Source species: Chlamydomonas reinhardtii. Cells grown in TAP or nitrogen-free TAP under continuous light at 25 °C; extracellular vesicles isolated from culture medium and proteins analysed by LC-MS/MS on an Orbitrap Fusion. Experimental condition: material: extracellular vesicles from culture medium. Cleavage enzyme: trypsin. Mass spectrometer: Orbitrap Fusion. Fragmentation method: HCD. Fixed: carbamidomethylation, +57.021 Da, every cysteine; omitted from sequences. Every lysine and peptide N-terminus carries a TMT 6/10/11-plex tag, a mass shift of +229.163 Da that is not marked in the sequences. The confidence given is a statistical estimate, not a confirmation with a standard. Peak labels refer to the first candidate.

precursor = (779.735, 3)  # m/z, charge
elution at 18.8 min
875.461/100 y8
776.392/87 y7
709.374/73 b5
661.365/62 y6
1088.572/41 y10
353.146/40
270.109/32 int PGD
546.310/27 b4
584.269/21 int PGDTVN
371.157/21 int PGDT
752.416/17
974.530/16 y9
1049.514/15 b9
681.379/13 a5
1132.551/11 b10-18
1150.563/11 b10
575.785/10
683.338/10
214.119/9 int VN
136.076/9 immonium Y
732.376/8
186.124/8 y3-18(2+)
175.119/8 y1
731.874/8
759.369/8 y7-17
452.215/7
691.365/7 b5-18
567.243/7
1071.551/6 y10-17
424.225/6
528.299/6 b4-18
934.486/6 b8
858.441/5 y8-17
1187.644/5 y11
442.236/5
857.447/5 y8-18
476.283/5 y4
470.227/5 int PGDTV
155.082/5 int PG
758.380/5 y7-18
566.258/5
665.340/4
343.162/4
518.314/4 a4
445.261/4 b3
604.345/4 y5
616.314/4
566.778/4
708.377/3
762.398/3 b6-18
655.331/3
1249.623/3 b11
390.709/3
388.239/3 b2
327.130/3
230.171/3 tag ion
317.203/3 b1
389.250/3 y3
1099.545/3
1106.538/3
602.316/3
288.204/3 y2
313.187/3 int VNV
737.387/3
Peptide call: SAGTYAPGDTVNVVN[+0.9840]GQSTLR - 99%
PTMs: deamidation on N15 | Elemental formula: C96[13C]4H162N27[15N]O36 | Theoretical neutral mass: 2336.1811 Da | Intensity explained: 80% | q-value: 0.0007 | Taxon: Chlamydomonas reinhardtii | Order not fixed by the main ion series: A6-G8